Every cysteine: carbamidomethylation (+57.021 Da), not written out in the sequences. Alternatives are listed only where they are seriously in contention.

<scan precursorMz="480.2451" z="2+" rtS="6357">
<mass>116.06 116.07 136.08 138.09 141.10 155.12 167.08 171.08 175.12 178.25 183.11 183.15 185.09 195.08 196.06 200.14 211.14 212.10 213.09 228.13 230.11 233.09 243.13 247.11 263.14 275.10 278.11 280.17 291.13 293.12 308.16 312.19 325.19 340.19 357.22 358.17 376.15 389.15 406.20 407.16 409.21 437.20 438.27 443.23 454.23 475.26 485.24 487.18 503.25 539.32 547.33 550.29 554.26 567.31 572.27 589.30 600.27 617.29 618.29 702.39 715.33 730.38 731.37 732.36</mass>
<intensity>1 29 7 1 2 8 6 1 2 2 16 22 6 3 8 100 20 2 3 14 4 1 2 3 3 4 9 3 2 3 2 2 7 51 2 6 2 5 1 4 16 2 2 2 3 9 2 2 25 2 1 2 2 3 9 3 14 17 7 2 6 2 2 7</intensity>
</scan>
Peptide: NLPIEYNP
Chance of being right: 0.99
Could also be: nothing close
Mods: none
Precursor mass error: -0.4 ppm
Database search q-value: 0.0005
Observed mass: 958.476 Da
Ion assignments:
ion	m/z
y1	116.07
immonium Y	136.08
internal LP-28	183.15
a2	200.14
internal LP	211.14
y2-18	212.10
y2-17	213.09
b2	228.13
y2	230.11
internal IE	243.13
internal EY-18	275.10
internal YN	278.11
internal EY	293.12
b3-17	308.16
b3	325.19
internal PIE	340.19
y3-17	376.15
internal EYN-18	389.15
internal IEY	406.20
internal EYN	407.16
b4	438.27
internal PIEY	503.25
a5	539.32
b5-17	550.29
b5	567.31
y5-18	617.29
a6	702.39
y6-17	715.33
b6	730.38
y6	732.36

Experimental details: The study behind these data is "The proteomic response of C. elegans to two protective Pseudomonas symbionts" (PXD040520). Sample species: Caenorhabditis elegans. The sample: material: whole body; genotype: wild type; treatment: Escherichia coli OP50 (control); time: 12 h post L4 (young adult); medium: peptone-free medium plates. The sample was digested using trypsin. Fragmentation was carried out by HCD, with Orbitrap Fusion Lumos as the instrument.